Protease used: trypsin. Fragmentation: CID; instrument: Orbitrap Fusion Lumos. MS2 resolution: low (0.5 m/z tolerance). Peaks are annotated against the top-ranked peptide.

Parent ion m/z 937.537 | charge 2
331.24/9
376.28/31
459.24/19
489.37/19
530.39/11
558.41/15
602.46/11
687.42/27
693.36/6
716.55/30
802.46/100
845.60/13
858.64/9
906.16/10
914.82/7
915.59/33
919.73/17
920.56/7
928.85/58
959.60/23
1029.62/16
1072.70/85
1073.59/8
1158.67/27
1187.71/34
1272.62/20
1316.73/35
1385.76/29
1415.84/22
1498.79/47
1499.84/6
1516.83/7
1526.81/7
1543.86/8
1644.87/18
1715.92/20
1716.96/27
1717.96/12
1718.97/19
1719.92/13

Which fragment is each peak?
376.28 [y1], 489.37 [y2], 602.46 [y3], 716.55 [y4], 845.60 [y5], 959.60 [y6], 1072.70 [y7], 1187.71 [y8], 1316.73 [y9], 1415.84 [y10], 1543.86 [y11], 331.24 [b1], 459.24 [b2], 558.41 [b3], 687.42 [b4], 802.46 [b5], 915.59 [b6], 1029.62 [b7], 1158.67 [b8], 1272.62 [b9], 1385.76 [b10], 1498.79 [b11], 1526.81 [y11-NH3], 530.39 [a3], 928.85 [parent-H2O++], 1073.59 [y7 isotope], 1499.84 [b11 isotope]

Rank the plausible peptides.
[+229.1629]-TQVEDLNENLLK[+229.1629] - 99%